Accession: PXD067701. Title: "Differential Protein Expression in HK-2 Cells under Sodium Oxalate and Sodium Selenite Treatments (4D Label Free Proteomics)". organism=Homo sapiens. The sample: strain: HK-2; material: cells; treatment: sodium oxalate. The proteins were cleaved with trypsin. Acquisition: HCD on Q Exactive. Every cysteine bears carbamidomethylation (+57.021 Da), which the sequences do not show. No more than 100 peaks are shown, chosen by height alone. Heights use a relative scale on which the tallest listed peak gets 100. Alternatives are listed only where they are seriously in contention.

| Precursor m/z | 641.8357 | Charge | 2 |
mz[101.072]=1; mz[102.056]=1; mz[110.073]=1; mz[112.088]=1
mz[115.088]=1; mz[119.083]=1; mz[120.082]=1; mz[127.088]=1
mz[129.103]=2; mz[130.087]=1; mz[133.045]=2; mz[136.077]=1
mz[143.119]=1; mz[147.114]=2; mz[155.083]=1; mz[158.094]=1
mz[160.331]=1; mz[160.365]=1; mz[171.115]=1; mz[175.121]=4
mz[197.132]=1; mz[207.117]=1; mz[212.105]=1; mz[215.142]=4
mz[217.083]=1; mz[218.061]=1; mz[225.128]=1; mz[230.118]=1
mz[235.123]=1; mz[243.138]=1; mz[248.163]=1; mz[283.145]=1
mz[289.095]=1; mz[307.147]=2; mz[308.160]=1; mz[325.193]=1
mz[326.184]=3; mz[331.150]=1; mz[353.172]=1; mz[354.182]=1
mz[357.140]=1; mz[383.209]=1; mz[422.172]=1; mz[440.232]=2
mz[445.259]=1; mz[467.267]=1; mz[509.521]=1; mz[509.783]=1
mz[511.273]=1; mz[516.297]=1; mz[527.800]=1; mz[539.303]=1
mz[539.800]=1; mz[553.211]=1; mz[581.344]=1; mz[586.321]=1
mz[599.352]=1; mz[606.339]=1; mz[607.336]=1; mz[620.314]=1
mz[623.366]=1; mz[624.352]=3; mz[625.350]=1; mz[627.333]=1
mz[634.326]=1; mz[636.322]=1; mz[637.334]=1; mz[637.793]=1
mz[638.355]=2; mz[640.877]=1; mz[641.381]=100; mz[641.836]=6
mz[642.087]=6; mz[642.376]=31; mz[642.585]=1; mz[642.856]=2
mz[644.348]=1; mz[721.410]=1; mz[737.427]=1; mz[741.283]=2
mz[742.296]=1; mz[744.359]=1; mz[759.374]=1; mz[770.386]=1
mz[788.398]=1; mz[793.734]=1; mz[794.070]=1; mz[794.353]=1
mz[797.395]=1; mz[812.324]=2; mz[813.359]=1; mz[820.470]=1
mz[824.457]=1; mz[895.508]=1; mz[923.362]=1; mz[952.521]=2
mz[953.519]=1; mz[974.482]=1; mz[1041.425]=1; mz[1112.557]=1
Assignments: 147.114 [y1+]; 248.163 [y2+]; 581.344 [y5+]; 638.355 [y6+]; 737.427 [y7+]; 824.457 [y8+]; 895.508 [y9+]; 952.521 [y10+]; 1112.557 [y11+]; 171.115 [b2+]; 331.150 [b3+]; 129.103 [y1-H2O+]; 130.087 [y1-NH3+]; 143.119 [a2+]; 641.836 [prec++]; 133.045 [C(cam) immonium]; 136.077 [Y immonium]; 953.519 [y10+ isotope]
Suggested sequence: VACGASVGYAVTK
Assignment confidence: 90%
Alternative assignments: n/a
Formula: C55H91N15O18S | Precursor mass error: +14.1 ppm | Share of listed intensity explained: 11% | Bond coverage: 9 of 12 | Source protein: Regulator of chromosome condensation (RCC1, P18754) | Residues: 350-362 | Specificity: one end was not made by the enzyme